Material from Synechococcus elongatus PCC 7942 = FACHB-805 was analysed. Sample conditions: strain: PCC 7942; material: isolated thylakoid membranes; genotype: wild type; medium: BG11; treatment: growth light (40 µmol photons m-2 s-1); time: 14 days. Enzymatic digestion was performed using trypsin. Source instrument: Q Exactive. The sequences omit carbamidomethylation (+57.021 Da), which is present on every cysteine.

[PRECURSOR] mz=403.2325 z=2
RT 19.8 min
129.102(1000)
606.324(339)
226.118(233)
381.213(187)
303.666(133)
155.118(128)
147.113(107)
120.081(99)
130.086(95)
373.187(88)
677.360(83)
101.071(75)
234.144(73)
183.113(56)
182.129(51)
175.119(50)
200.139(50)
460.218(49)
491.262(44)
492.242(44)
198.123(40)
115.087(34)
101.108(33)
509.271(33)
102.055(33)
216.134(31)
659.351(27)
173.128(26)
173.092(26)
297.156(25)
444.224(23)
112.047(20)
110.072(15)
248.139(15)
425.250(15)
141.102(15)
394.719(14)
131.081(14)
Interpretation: KAPQFSK
Confidence: 99%
Error: +1.3 ppm
Matched intensity: 89%
Cleavages seen: 6 of 6
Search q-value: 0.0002
Source protein: Small ribosomal subunit protein uS9 (rpsI, Q31L34)
Measured neutral mass: 804.450 Da
Fragment annotation:
147.113,y1
234.144,y2
381.213,y3
509.271,y4
606.324,y5
303.666,y5²⁺
677.360,y6
200.139,b2
425.250,b4
659.351,b6
129.102,y1-H2O
130.086,y1-NH3
216.134,y2-H2O
491.262,y4-H2O
492.242,y4-NH3
182.129,b2-H2O
183.113,b2-NH3
101.108,a1
394.719,precursor-NH3²⁺
198.123,PQ-CO internal
226.118,PQ internal
297.156,APQ internal
373.187,PQF internal
444.224,APQF internal
460.218,PQFS internal
101.071,Imm-Q
120.081,Imm-F